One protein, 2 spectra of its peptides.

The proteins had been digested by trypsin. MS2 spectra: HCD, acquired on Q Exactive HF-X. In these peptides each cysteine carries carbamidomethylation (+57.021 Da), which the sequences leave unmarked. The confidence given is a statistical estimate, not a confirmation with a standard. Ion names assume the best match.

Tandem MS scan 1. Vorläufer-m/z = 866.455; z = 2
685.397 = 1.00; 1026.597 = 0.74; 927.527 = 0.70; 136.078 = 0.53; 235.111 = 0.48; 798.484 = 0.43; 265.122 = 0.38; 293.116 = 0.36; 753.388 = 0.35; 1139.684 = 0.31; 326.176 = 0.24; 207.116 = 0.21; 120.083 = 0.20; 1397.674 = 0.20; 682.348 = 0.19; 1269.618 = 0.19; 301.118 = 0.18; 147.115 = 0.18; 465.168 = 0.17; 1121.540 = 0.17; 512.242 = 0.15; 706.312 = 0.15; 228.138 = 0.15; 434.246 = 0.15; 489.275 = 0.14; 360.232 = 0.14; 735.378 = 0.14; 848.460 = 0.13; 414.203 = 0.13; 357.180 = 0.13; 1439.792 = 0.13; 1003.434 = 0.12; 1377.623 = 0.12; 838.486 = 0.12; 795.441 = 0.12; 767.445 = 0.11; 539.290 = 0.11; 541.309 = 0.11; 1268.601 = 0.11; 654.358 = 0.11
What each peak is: y1 147.115, y3 360.232, y4 489.275, y6 685.397, y7 798.484, y8 927.527, y9 1026.597, y10 1139.684, y13 1439.792, b2 293.116, b4 465.168, b6 706.312, a2 265.122, int(GDQ) 301.118, int(PVE) 326.176, int(DQL) 357.180, int(GDQL) 414.203, int(PVENV) 539.290, imm. Y 136.078
Interpretation: YEGDQLVELPVENVK 99%

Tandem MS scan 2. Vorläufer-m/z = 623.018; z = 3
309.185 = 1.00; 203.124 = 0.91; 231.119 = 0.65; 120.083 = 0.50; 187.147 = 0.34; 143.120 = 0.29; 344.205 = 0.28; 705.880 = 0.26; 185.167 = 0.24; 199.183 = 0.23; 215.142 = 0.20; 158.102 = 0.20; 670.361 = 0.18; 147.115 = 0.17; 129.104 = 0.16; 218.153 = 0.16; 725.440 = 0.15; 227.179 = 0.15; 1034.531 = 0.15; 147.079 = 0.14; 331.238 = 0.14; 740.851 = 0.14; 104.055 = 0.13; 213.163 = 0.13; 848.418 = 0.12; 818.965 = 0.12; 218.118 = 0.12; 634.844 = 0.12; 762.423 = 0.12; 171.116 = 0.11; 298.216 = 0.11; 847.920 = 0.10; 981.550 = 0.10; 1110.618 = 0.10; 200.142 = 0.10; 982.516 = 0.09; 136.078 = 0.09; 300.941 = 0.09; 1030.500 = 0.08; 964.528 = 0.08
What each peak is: y1 147.115, y2 218.153, y3 331.238, y7 725.440, y12^2 634.844, y13^2 670.361, y14^2 705.880, y15^2 762.423, y16^2 818.965, b2 231.119, b3 344.205, y1-H2O 129.104, y2-H2O 200.142, y9-NH3 964.528, a2 203.124, int(VL-CO) 185.167, int(LL-CO) 199.183, int(VL) 213.163, int(LL) 227.179, int(LLA) 298.216, imm. M 104.055
Interpretation: MVLLAASAEQQSGHILAK 99%

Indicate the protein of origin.
Cd(2+)-exporting ATPase (cadA, A0A7Z8CZW0, Carnobacterium divergens).

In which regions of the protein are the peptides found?
YEGDQLVELPVENVK (119-133), MVLLAASAEQQSGHILAK (330-347).

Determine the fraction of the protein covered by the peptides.
The peptides include 33 of the 602 residues of the protein (5%).